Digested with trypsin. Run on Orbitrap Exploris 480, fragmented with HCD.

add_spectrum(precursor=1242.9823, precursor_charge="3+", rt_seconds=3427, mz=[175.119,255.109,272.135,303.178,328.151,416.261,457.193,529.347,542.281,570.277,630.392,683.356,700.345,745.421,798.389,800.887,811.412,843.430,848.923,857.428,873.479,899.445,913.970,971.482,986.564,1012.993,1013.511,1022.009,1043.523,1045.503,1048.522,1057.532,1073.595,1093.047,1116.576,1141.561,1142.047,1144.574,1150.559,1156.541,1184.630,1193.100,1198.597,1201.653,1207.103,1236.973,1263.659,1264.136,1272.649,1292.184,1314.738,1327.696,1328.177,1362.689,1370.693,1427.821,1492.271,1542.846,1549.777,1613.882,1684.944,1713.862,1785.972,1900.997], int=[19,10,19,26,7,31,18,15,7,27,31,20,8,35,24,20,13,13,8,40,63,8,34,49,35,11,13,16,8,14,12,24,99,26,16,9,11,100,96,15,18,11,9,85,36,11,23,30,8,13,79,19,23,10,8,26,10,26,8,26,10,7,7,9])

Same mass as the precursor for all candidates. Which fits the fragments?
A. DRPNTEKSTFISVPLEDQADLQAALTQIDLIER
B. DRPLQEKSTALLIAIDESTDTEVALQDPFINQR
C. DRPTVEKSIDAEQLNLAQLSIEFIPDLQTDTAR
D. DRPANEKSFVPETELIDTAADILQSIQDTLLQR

The answer is D. Count of matched b and y ions: 4 for A, 5 for B, 3 for C and 32 for D.

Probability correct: 99%
Matched peaks:
m/z 1144.574: b10
m/z 1073.595: y9
m/z 1150.559: b21 2+
m/z 1201.653: y10
m/z 1314.738: y11
m/z 873.479: y7
m/z 971.482: b17 2+
m/z 857.428: b15 2+
m/z 1207.103: b22 2+
m/z 986.564: y8
m/z 745.421: y6
m/z 913.970: b16 2+
m/z 416.261: y3
m/z 630.392: y5
m/z 570.277: internal PETEL
m/z 1542.846: y13
m/z 1427.821: y12
m/z 1613.882: y14
m/z 303.178: y2
m/z 1093.047: b20 2+
m/z 1057.532: b19 2+
m/z 800.887: b14 2+
m/z 175.119: y1
m/z 272.135: b2
m/z 457.193: internal PETE
m/z 1184.630: y10-NH3
m/z 1116.576: a10
m/z 1022.009: b18 2+
m/z 529.347: y4
m/z 1045.503: b9
m/z 1292.184: y23 2+
m/z 811.412: b7
m/z 1048.522: b19-H2O 2+
m/z 1236.973: parent-H2O 3+
m/z 1142.047: b21-NH3 2+
m/z 1012.993: b18-H2O 2+
m/z 1684.944: y15
m/z 1362.689: b25-NH3 2+
m/z 255.109: b2-NH3
m/z 1198.597: b22-NH3 2+
m/z 1141.561: b21-H2O 2+
m/z 1900.997: y17
m/z 848.923: b15-NH3 2+
m/z 1713.862: b15
m/z 328.151: internal PET
m/z 1785.972: y16